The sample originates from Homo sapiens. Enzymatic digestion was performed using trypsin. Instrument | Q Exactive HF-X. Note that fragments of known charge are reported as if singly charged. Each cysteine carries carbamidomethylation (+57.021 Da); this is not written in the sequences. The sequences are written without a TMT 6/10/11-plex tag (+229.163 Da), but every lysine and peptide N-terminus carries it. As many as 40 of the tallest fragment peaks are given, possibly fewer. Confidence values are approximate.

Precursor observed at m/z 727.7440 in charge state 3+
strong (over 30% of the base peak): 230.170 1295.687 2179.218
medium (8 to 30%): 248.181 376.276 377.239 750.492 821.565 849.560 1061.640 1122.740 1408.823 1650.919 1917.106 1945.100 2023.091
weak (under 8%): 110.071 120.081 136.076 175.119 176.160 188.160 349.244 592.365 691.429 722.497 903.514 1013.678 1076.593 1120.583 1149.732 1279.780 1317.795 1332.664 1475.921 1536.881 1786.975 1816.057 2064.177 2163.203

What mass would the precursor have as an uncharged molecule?
With 1.00728 as the proton mass, (m/z − 1.00728) × 3 = 2180.210 Da.

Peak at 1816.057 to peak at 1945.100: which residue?
They sit 129.043 apart, and that matches glutamate (E) (residue mass 129.043).

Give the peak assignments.
y8 at 1120.583; y10 +PD at 1332.664; b2 +YK at 750.492; b3 +V at 849.560; b5 +PD at 1061.640; b7 +GK at 1475.921; b10 +PEN at 1816.057; b11 +E at 1945.100; a2 at 722.497; a3 at 821.565; a11 at 1917.106; imm. F at 120.081; imm. Y at 136.076; whole tag at 230.170

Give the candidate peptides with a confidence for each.
YKVPDGKPENEFA
Confidence: secure

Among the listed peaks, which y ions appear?
y8 and y10.

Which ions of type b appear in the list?
b2, b3, b5, b7, b10 and b11.